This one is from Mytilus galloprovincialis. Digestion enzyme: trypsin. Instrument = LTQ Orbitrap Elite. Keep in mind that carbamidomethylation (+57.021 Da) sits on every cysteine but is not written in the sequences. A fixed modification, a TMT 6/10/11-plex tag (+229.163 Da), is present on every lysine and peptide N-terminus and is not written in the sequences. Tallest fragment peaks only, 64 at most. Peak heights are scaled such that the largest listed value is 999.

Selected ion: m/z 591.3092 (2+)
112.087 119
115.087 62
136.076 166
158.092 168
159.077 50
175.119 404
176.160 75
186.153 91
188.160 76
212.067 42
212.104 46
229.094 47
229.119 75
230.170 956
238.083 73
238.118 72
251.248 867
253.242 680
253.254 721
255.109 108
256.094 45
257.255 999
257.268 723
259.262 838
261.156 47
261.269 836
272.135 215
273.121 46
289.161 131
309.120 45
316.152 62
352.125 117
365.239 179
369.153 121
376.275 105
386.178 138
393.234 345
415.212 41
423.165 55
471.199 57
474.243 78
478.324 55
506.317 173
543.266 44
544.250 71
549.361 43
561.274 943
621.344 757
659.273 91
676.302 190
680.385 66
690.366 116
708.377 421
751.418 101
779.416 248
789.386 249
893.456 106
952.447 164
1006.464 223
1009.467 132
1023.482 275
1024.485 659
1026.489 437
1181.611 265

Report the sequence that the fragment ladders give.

The precursor has m/z 591.3092 and charge 2+, which gives a neutral mass of 1180.604 Da.

From a start of water plus a proton (19.018), the y ions read from the C-terminal end:
y1 175.119: +156.101 = R
y2 289.161: +114.042 = N
y4 474.243: +185.082 = perhaps A + N, or G + Q (order unknown)
y5 561.274: +87.031 = S
y6 676.302: +115.028 = maybe D
y7 789.386: +113.084 = L/I
From: last y ion; to: whole peptide (MH+); difference: 392.23 = Y with the terminal +229.16

b ladder from the N-terminus, baseline proton = 1.007:
b1 393.234: +392.227 = Y with the terminal +229.16
b2 506.317: +113.083 = L/I
b3 621.344: +115.027 = maybe D
b4 708.377: +87.033 = S
b5 779.416: +71.039 = A
b6 893.456: +114.040 = N
Beyond the last b ion, up to the whole peptide (MH+, less water): 270.14 = perhaps N + R (order unknown)

That gives YL(115.027 Da)SANNR; these steps do not settle the rest. Any L could be I.

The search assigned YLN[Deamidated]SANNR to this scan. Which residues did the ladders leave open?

Gap 115.027 -> N[Deamidated] (115.027)
Peptide mass: 1180.604 Da (calculated).

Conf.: very strong
Ions assigned: immonium R-NH3 112.087; immonium Y 136.076; y1-NH3 158.092; y1 175.119; intact tag 230.170; internal SAN-H2O 255.109; y2-NH3 272.135; internal SAN 273.121; y2 289.161; internal LN[Deamidated]S 316.152; a1 365.239; y3-NH3 386.178; b1 393.234; y4 474.243; a2 478.324; b2 506.317; y5-H2O 543.266; y5-NH3 544.250; y5 561.274; b3 621.344; y6-NH3 659.273; y6 676.302; a4 680.385; b4-H2O 690.366; b4 708.377; a5 751.418; b5 779.416; y7 789.386; b6 893.456; precursor 1181.611